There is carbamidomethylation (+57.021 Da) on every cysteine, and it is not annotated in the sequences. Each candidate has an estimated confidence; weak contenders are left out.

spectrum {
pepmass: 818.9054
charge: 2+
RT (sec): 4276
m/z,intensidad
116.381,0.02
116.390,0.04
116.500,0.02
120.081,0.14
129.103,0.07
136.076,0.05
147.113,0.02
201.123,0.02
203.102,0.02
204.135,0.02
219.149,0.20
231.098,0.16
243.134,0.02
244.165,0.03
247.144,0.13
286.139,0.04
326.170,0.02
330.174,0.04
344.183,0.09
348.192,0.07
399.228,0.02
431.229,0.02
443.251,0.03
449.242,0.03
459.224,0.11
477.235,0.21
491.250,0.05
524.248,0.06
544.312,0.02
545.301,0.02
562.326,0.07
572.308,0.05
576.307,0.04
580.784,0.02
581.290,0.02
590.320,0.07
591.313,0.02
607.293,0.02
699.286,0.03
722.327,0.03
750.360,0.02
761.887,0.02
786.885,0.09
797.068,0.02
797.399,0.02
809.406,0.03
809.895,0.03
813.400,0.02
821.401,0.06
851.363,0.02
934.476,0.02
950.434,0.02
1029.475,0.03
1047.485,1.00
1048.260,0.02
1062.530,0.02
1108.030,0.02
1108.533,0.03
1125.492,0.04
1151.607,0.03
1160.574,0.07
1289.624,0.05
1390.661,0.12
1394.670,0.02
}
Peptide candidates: {"FVTEIPVEDEETTK": "near certain"}
PTMs: none
Chemical formula: C72H113N15O28
Source protein: Propionyl-CoA carboxylase alpha chain, mitochondrial (WBGene00113354, A0A2A6BGC9)
Protein positions: 691-704
Protein's organism: Pristionchus pacificus
Observed mass: 1635.796 Da
Stretches of unproven order: F1-V2, E10-T13
Assigned peaks: 120.081 immonium F, 129.103 y1-H2O, 147.113 y1, 201.123 int VT, 203.102 int TT, 219.149 a2, 231.098 int TE, 243.134 int EI, 247.144 b2, 326.170 int PVE, 344.183 int TEI, 348.192 b3, 443.251 int VTEI, 449.242 a4, 459.224 b4-H2O, 477.235 b4, 524.248 y9++, 562.326 a5, 572.308 b5-H2O, 580.784 y10++, 581.290 y10++ isotope, 590.320 b5, 607.293 y5, 699.286 int PVEDEE, 722.327 y6, 809.895 precursor-H2O++, 851.363 y7, 950.434 y8, 1029.475 y9-H2O, 1047.485 y9, 1160.574 y10, 1289.624 y11, 1390.661 y12

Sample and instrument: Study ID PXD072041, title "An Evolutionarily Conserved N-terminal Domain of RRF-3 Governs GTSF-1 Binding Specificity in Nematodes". Species in the dataset: Caenorhabditis briggsae and Pristionchus pacificus. Experimental condition: material: whole animals (gravid adults); genotype: wild type; treatment: IgG control (rabbit IgG); time: adult; extract: immunoprecipitation. Peptides were produced with trypsin as the protease. Instrument: Q Exactive Plus; fragmentation: HCD.